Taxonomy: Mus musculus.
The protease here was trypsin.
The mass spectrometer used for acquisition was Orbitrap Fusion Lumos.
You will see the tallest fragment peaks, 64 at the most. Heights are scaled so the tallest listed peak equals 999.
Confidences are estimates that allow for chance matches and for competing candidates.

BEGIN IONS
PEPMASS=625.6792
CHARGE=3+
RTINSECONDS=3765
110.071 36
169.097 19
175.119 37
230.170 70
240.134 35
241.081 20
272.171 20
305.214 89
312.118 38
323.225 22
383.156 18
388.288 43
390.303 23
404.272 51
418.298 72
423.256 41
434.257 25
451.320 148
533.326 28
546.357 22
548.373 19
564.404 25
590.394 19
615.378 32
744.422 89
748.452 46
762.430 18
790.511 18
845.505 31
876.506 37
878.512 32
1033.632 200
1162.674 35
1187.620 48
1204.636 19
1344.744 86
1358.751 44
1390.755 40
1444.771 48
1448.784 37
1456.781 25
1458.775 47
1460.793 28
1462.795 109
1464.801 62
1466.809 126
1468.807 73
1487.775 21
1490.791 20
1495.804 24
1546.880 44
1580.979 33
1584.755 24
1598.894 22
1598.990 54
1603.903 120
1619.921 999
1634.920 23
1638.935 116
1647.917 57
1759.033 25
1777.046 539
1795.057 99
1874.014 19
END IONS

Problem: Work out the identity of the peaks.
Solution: 305.214 (cleaved tag) | 390.303 (a1) | 404.272 (y4^2) | 418.298 (b1) | 451.320 (y1) | 546.357 (b2) | 590.394 (y2-17) | 615.378 (b3-98) | 744.422 (b4-98) | 790.511 (y4-17) | 1033.632 (y6) | 1162.674 (y7)

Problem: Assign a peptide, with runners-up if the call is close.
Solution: (+304.21)-LQS(+79.97)EPESIRK(+304.21)
Est. probability: 99%

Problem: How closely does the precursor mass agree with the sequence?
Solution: The m/z should be 625.6793 in theory, so the error is -0.1 ppm.

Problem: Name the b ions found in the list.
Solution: b1 and b2.